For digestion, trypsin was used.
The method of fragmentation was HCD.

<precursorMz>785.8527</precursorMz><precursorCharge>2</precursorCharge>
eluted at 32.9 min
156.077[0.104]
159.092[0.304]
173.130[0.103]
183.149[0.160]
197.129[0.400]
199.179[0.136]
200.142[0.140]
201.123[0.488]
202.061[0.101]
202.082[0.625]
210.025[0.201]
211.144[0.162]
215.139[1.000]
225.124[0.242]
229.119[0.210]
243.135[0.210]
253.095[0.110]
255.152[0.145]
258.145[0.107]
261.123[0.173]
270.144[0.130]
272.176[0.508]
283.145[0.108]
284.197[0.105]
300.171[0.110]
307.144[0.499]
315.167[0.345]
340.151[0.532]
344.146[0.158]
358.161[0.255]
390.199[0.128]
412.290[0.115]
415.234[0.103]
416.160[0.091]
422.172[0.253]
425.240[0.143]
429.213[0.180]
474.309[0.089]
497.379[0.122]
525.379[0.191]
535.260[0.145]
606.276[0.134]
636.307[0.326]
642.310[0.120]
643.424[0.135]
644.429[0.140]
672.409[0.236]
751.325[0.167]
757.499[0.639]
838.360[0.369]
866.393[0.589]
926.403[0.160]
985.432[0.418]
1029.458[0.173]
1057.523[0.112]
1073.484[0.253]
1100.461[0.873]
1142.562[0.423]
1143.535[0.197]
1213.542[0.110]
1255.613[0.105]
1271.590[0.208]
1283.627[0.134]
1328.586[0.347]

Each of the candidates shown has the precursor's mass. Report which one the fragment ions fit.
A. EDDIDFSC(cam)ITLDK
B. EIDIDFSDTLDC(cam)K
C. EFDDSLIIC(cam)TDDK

B
Match counts for b and y ions: 0 for A, 12 for B and 1 for C.

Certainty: confident, 99%
Ion assignments: [(307.14, "y2"), (422.17, "y3"), (535.26, "y4"), (636.31, "y5"), (751.33, "y6"), (838.36, "y7"), (985.43, "y8"), (1100.46, "y9"), (1213.54, "y10"), (1328.59, "y11"), (243.14, "b2"), (358.16, "b3"), (225.12, "b2-18"), (340.15, "b3-18"), (215.14, "a2"), (344.15, "int DID")]